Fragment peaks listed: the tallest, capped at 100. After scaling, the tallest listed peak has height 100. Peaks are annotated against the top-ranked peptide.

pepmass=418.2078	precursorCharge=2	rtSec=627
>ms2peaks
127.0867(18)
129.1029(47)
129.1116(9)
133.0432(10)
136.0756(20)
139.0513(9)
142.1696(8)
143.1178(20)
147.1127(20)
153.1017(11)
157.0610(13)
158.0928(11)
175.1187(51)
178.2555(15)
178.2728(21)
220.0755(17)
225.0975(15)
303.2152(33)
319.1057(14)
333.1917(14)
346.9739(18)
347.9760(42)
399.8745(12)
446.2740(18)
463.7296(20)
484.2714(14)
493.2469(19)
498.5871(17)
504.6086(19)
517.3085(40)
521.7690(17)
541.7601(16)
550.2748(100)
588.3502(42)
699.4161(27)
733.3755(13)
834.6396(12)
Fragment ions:
mz,ion
175.1187,y1 +R
333.1917,y3 +AS
446.2740,y4 +L
517.3085,y5 +A
588.3502,y6 +A
319.1057,b3 +C(cam)SA
158.0928,y1-NH3
133.0432,a1
220.0755,a2
Proposed peptide: C(cam)SAALASR
Confidence: 99%
Other contenders: none in contention
PTMs: carbamidomethylation on C1
Elemental formula: C32H58N12O12S
Precursor mass error: -0.9 ppm
Explained intensity: 26%
Cleavages seen: 5 of 7
Protein: Vitamin K epoxide reductase complex subunit 1-like protein 1 (Vkorc1l1, Q6TEK5)
Location: 58-65

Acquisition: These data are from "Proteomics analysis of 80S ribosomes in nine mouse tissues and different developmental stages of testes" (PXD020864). Source organism: Mus musculus. Sample conditions: material: testis; time: 4 weeks postnatal; extract: 80S ribosome (monosome) proteins. The proteins had been digested by trypsin. The fragmentation method was HCD, and the measurements were made on Orbitrap Fusion Lumos.